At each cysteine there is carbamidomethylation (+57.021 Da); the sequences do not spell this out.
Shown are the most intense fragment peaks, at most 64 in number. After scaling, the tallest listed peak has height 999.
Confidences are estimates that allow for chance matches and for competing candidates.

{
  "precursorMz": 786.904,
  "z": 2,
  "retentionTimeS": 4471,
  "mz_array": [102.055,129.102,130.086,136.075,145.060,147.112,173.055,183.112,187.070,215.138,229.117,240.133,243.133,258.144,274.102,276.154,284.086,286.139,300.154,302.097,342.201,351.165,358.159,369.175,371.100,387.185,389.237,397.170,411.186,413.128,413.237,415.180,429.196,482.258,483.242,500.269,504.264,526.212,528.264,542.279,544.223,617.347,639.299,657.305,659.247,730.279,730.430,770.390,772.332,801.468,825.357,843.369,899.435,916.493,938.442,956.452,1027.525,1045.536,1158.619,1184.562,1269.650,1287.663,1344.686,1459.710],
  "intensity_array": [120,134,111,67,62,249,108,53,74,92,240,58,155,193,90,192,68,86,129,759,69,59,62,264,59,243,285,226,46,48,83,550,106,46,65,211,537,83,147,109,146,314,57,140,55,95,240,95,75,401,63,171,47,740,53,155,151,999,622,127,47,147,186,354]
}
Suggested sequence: LN[Deamidated]GELEDALIDLEK (confidence 0.99)
PTMs: deamidation on N2 | Chemical formula: C68H113N15O27 | Monoisotopic mass: 1571.7930 Da | Backbone bonds with an ion: 13 of 13 | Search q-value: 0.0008 | Source protein: Myosin heavy chain, striated muscle-like isoform X1 (LOC116299520, A0A6P8IE54) | Location: 1411-1424 | Order taken from the database: none
Peak assignments: y9 at 1045.54; N[Deamidated]GE internal at 302.10; y8 at 916.49; y10 at 1158.62; b4 at 415.18; y4 at 504.26; y7 at 801.47; y13 at 1459.71; y5 at 617.35; y3 at 389.24; y1 at 147.11; a4 at 387.19; b2 at 229.12; y6 at 730.43; b4-18 at 397.17; a5 at 500.27; a3 at 258.14; y2 at 276.15; y12 at 1344.69; b8 at 843.37; EL internal at 243.13; b9 at 956.45; y9-18 at 1027.53; y11 at 1287.66; b5 at 528.26; b6 at 657.31; y1-18 at 129.10; GEL internal at 300.15; b11 at 1184.56; imm E at 102.06; y1-17 at 130.09; N[Deamidated]G internal at 173.06; GELE internal at 429.20; EL-28 internal at 215.14; b3 at 286.14; DALI internal at 413.24; b7 at 772.33; GE internal at 187.07; LID internal at 342.20; N[Deamidated]GE-18 internal at 284.09; b8-18 at 825.36; LED internal at 358.16; N[Deamidated]G-28 internal at 145.06; b6-18 at 639.30; b9-18 at 938.44; y11-18 at 1269.65

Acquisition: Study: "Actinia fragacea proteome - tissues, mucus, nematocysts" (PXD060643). Source organism: Actinia fragacea. Conditions of this sample: extract: SDT buffer protein extract, trypsin digest. The enzyme used for digestion was trypsin. The measurements used Q Exactive HF as the mass spectrometer and HCD for fragmentation.